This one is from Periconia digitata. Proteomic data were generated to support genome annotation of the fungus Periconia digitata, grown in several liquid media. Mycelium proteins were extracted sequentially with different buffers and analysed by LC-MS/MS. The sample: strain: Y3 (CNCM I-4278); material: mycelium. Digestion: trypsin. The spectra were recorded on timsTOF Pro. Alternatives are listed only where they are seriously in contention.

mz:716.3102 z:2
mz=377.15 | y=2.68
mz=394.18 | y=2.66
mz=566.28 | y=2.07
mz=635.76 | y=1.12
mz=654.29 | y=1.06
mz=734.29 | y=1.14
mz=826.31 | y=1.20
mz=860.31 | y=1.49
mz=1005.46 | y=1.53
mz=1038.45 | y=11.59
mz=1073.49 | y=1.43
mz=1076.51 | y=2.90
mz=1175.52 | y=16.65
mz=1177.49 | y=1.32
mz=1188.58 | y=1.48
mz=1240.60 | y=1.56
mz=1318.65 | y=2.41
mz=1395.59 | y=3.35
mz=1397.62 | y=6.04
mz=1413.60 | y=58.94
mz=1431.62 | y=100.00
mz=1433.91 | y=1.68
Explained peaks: y9 1038.45, y10 1175.52, b3 394.18, b3-NH3 377.15, b6-NH3 734.29
Sequences that fit:
  QQHPEMDFSNAK - about even, 60%